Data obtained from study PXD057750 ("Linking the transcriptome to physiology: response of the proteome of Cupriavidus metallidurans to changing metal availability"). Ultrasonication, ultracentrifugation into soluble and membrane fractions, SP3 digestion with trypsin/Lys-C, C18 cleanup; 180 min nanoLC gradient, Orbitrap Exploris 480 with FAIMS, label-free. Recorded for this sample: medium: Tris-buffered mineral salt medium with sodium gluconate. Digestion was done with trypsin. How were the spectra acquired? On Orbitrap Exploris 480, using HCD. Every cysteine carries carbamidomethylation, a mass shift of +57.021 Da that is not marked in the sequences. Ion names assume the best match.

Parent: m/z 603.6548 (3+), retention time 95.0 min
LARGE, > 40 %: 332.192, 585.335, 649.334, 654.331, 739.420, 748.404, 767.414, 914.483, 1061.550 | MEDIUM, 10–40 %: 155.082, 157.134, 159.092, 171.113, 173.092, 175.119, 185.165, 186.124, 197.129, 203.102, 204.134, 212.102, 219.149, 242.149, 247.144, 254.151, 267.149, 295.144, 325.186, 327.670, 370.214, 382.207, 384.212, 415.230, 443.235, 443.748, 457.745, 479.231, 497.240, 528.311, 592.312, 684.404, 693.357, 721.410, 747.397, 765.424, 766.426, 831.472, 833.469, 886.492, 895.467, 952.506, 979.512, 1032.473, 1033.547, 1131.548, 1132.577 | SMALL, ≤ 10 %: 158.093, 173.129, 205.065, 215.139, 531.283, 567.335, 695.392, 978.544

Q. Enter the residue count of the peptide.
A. A total of 17 residues.

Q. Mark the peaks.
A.
| m/z | ion |
|---|---|
| 649.334 | y7 |
| 767.414 | b7 |
| 654.331 | b6 |
| 739.420 | a7 |
| 585.335 | y7-CH4SO |
| 914.483 | b8 |
| 748.404 | y8 |
| 332.192 | y4 |
| 1061.550 | b9 |
| 684.404 | y8-CH4SO |
| 415.230 | y5-CH4SO |
| 886.492 | a8 |
| 171.113 | int(GL) |
| 831.472 | y9-CH4SO |
| 895.467 | y9 |
| 204.134 | y2 |
| 479.231 | y5 |
| 384.212 | b7++ |
| 443.235 | b4 |
| 173.092 | b2 |
| 155.082 | b2-H2O |
| 219.149 | int(FV-CO) |
| 327.670 | b6++ |
| 212.102 | int(PN) |
| 267.149 | int(FF-CO) |
| 457.745 | b8++ |
| 528.311 | y6-CH4SO |
| 592.312 | y6 |
| 247.144 | int(FV) |
| 325.186 | int(PNI) |
| 186.124 | y2-H2O |
| 295.144 | int(FF) |
| 531.283 | b9++ |
| 978.544 | y10-CH4SO |
| 205.065 | int(M(+15.99)G) |

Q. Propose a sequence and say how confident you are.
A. TANRPNIFFVGLM(+15.99)GAGK
Conf.: firm

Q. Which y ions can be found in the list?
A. y2, y4, y5, y6, y7, y8 and y9.